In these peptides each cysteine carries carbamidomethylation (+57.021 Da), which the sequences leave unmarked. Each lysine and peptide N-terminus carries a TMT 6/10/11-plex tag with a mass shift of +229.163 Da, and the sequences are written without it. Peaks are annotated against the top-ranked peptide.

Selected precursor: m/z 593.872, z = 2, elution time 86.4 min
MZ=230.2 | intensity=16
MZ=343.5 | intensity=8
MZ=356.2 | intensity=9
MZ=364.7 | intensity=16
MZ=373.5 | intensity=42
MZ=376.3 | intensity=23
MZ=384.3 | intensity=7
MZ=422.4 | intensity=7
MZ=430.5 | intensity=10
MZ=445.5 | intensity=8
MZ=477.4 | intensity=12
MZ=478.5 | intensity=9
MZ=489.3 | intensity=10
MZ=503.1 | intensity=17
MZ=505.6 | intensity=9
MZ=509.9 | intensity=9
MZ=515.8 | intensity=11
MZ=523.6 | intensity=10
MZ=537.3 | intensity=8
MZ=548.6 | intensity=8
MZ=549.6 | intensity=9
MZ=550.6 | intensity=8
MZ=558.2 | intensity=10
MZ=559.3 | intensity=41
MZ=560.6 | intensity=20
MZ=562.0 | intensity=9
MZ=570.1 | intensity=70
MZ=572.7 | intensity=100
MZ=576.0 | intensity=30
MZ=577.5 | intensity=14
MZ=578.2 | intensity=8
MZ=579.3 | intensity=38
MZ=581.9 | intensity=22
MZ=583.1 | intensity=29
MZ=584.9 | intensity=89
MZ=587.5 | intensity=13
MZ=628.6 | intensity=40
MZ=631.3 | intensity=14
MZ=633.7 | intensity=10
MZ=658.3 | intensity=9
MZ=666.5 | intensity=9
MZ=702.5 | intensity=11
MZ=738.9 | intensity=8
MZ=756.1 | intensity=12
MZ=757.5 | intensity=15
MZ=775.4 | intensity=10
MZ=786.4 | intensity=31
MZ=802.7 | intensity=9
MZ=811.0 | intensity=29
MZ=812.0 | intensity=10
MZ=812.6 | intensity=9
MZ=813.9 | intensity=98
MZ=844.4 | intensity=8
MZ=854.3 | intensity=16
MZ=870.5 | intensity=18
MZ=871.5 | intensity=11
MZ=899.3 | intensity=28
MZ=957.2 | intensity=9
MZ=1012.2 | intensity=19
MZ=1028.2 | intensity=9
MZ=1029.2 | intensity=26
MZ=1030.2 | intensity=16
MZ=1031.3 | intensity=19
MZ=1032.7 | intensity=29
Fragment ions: 628.6 is y5, 757.5 is y6 +E, 870.5 is y7 +I, 559.3 is b3 +SIE, 658.3 is b4 +V, 786.4 is b5 +Q, 899.3 is b6 +L, 384.3 is y3-NH3, 584.9 is prec-H2O 2+, 871.5 is y7 isotope
Putative peptide: SIEVQLLR
Probability correct: 99%
Runners-up: none close
Chemical formula: C50[13C]4H96N13[15N]O15
Theoretical neutral mass: 1185.7284 Da
Matched intensity: 22%
Backbone bonds with an ion: 6 of 7
Species: Homo sapiens
Stretches of unproven order: L7-R8

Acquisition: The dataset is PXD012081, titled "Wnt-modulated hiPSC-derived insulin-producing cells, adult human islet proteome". The sample material stems from Homo sapiens. Conditions of this sample: run type: fraction series; material: hiPSC-derived pancreatic endocrine cells and adult pancreatic islets (mixed in TMT pool); extract: basic pH reversed-phase peptide fraction. Proteins were digested with trypsin. These are CID spectra acquired on Orbitrap Fusion. Expect fragment mass errors of up to 0.5 m/z.